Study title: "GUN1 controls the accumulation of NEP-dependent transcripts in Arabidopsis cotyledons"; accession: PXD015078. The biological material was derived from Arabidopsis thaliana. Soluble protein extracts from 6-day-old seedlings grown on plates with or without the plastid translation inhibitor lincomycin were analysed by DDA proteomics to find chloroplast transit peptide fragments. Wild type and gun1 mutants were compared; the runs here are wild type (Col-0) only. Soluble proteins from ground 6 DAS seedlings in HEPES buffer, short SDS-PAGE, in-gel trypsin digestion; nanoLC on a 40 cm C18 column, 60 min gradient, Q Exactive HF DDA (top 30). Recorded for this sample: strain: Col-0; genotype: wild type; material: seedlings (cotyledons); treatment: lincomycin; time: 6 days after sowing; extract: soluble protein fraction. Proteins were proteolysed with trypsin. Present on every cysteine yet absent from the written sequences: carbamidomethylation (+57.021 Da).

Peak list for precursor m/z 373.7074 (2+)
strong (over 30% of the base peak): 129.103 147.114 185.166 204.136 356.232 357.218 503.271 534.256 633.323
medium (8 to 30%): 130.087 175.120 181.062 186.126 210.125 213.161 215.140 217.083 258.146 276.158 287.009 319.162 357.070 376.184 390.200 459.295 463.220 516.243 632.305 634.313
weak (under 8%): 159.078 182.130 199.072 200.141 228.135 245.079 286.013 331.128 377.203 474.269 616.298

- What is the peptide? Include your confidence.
  IVASGDGK
Reliability: 99%
Other contenders: none

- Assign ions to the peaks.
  [(129.103, "y1-H2O"), (130.087, "y1-NH3"), (147.114, "y1"), (159.078, "int(AS)"), (185.166, "a2"), (186.126, "y2-H2O"), (204.136, "y2"), (213.161, "b2"), (258.146, "int(VAS)"), (319.162, "y3"), (331.128, "int(ASGD)"), (376.184, "y4"), (463.220, "y5"), (516.243, "y6-H2O"), (534.256, "y6"), (616.298, "y7-NH3"), (633.323, "y7")]

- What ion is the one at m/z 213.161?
  That's b2 at m/z 213.161, in other words the first 2 residues (IV), charge 1+.

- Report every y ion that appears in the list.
  y1, y2, y3, y4, y5, y6 and y7.

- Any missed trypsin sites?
  The peptide contains none.